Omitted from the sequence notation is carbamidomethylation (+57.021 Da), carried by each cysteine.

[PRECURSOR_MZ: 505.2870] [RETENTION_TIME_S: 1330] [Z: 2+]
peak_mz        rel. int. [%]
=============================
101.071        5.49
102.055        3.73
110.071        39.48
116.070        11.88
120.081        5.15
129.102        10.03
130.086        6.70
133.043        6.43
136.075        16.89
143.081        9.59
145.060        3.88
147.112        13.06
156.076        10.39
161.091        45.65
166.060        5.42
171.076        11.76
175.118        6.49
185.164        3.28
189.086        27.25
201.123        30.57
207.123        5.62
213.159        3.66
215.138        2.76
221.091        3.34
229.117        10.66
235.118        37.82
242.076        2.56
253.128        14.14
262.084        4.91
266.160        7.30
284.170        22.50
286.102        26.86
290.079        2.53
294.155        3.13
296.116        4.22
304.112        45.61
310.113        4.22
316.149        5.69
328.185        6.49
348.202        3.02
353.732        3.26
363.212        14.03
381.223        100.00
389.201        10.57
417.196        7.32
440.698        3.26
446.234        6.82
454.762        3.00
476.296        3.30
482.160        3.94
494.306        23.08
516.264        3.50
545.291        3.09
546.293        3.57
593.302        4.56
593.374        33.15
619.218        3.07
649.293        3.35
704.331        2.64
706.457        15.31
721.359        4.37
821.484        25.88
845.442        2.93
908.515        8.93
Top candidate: TSDIVLPHK (secure, 99%)
Modified residues: none
Elemental formula: C45H76N12O14
Monoisotopic mass: 1008.5604 Da
Mass error: -0.9 ppm
Share of listed intensity explained: 79%
Neutral mass: 1008.559 Da
Stretches of unproven order: none
Fragment annotation: 110.071 Imm-H; 129.102 y1-18; 130.086 y1-17; 147.112 y1; 161.091 a2; 171.076 b2-18; 185.164 IV-28 internal; 189.086 b2; 201.123 DI-28 internal; 207.123 PH-28 internal; 213.159 IV internal; 229.117 DI internal; 235.118 PH internal; 266.160 y2-18; 284.170 y2; 286.102 b3-18; 304.112 b3; 316.149 SDI internal; 328.185 DIV internal; 348.202 LPH internal; 353.732 y6(2+); 363.212 y3-18; 381.223 y3; 389.201 a4; 417.196 b4; 454.762 y8(2+); 476.296 y4-18; 494.306 y4; 516.264 b5; 593.374 y5; 706.457 y6; 821.484 y7; 845.442 b8-18; 908.515 y8

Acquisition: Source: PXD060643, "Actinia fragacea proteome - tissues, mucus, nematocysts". The biological material was derived from Actinia fragacea. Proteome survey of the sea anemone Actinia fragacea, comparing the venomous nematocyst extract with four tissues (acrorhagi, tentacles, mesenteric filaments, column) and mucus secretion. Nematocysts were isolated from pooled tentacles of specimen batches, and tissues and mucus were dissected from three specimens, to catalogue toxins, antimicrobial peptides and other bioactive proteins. Recorded for this sample: extract: SDT buffer protein extract, trypsin digest. The enzyme used for digestion was trypsin. Tandem mass spectra were obtained on Q Exactive HF by means of HCD fragmentation.